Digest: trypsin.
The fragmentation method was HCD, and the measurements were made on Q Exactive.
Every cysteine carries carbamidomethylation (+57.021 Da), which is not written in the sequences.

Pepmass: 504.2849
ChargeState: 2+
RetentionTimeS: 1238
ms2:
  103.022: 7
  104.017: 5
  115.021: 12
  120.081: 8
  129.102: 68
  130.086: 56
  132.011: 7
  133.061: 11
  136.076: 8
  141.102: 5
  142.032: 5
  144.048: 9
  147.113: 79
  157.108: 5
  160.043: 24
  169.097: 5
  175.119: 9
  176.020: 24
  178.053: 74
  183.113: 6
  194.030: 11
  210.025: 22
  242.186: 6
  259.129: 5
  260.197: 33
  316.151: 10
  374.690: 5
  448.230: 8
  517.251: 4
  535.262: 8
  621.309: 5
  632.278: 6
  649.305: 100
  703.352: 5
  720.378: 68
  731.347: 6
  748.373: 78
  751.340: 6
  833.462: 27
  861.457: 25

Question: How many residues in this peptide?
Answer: Residue count: 8.

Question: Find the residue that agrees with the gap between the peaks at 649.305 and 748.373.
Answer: The peaks are 99.068 apart, matching valine (V) with residue mass 99.068.

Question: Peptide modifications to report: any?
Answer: None.

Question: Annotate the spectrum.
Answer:
- y1-H2O, 129.102
- y1-NH3, 130.086
- immonium Y, 136.076
- y1, 147.113
- y2-H2O, 242.186
- b4-H2O(2+), 259.129
- y2, 260.197
- b5-H2O(2+), 316.151
- b6(2+), 374.690
- b3, 448.230
- b4-H2O, 517.251
- b4, 535.262
- a5, 621.309
- b5-NH3, 632.278
- b5, 649.305
- a6, 720.378
- b6-NH3, 731.347
- b6, 748.373
- a7, 833.462
- b7, 861.457

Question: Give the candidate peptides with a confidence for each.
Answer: RQYSNVLK
Match confidence: very strong

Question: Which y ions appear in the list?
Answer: y1 and y2.

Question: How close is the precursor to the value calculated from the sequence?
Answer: Theoretical m/z 504.2853; mass error -0.7 ppm.